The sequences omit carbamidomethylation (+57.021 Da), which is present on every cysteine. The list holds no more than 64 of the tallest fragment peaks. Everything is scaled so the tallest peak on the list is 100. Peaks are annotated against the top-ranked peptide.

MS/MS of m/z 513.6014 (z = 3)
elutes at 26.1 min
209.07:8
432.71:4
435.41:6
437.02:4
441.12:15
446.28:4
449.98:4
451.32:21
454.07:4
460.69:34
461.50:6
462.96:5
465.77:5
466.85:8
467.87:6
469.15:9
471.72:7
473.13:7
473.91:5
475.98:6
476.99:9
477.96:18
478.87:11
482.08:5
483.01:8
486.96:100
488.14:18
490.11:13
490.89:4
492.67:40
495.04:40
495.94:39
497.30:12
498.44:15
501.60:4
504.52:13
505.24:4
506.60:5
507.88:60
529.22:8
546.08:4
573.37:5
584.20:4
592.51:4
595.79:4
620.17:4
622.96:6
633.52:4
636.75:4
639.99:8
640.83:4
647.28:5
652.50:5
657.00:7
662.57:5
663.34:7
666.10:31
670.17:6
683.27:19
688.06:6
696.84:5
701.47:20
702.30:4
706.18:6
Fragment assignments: 209.07 = b2; 441.12 = a4; 469.15 = b4; 497.30 = b8^2; 507.88 = parent-H2O^3; 666.10 = y11^2; 670.17 = b6; 683.27 = y6; 701.47 = y12^2
Best hit: HAFLNSWHQTGLK (99%)
Elemental formula: C71H103N21O18 | Calculated mass: 1537.7790 Da | Explained intensity: 23% | Bonds covered: 6 of 12 | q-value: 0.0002 | Precursor neutral mass: 1537.782 Da

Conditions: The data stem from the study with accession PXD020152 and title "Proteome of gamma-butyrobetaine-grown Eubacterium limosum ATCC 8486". The sample is from Eubacterium limosum. Proteins were subjected to digestion with trypsin. Acquisition was done on Orbitrap Fusion. Fragments were measured at unit resolution, so match them within 0.5 m/z.